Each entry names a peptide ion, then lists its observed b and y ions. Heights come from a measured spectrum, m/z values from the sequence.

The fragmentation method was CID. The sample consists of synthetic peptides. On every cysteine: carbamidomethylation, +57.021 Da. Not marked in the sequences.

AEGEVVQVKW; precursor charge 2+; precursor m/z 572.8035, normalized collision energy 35
201.087(20) "b2", 205.097(38) "y1", 258.108(9) "b3", 330.197(1) "y5^2", 333.192(69) "y2",
387.151(19) "b4", 432.261(37) "y3", 444.253(1) "y7^2", 470.759(7) "b9^2", 472.764(7) "y8^2",
486.219(36) "b5", 537.285(8) "y9^2", 560.319(62) "y4", 585.288(23) "b6", 659.388(85) "y5",
713.346(28) "b7", 758.456(50) "y6", 812.415(100) "b8", 887.499(7) "y7", 940.510(86) "b9",
944.520(79) "y8", 1073.563(1) "y9"

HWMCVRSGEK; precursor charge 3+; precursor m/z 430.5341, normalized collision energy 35
147.113(6) "y1", 167.092(1) "y3^2", 228.097(3) "b3^2", 276.155(1) "y2", 308.112(2) "b4^2",
324.146(18) "b2", 333.177(2) "y3", 338.193(1) "y6^2", 357.646(1) "b5^2", 418.208(28) "y7^2",
420.209(3) "y4", 435.697(1) "b6^2", 455.186(2) "b3", 479.213(1) "b7^2", 483.728(32) "y8^2",
507.723(8) "b8^2", 572.245(95) "b9^2", 576.768(100) "y9^2", 615.217(3) "b4", 675.378(3) "y6",
714.285(2) "b5", 835.409(3) "y7", 957.418(1) "b7", 966.450(1) "y8"

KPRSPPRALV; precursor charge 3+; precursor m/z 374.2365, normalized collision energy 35
113.581(1) "b2^2", 118.086(1) "y1", 231.170(1) "y2", 235.148(1) "b4^2", 278.184(1) "y5^2",
283.674(1) "b5^2", 302.207(1) "y3", 326.711(1) "y6^2", 370.227(1) "y7^2", 382.256(1) "b3",
410.251(1) "b7^2", 445.770(1) "b8^2", 448.277(1) "y8^2", 458.309(1) "y4", 469.288(1) "b4",
496.804(100) "y9^2", 502.312(5) "b9^2", 555.361(2) "y5", 652.414(1) "y6", 739.446(1) "y7"